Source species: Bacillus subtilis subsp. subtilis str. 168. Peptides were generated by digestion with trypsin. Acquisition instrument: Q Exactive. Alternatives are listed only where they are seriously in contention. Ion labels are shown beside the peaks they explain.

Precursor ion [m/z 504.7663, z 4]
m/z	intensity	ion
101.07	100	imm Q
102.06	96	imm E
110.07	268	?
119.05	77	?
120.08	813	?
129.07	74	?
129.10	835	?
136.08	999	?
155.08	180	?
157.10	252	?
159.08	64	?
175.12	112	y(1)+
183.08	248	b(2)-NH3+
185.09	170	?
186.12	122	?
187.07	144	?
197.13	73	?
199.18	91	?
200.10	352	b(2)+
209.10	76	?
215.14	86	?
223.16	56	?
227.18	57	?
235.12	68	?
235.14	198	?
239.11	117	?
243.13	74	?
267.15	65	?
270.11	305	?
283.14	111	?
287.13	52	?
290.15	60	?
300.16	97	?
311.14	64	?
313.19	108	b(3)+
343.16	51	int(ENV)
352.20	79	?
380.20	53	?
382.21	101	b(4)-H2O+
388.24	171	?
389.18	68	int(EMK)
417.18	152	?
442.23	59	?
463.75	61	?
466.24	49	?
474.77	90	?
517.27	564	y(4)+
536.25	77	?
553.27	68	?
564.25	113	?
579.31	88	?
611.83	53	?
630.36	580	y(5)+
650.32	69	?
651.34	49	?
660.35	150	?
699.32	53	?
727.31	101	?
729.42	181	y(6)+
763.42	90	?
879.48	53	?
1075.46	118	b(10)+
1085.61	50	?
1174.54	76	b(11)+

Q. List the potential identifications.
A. AQISEMKDGDVLVLENVR
Conf.: secure

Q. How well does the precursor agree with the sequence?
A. From the calculated m/z, 504.7662, an error of +0.2 ppm follows.

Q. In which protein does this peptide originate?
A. Phosphoglycerate kinase (pgk, P40924), residues 101 to 118.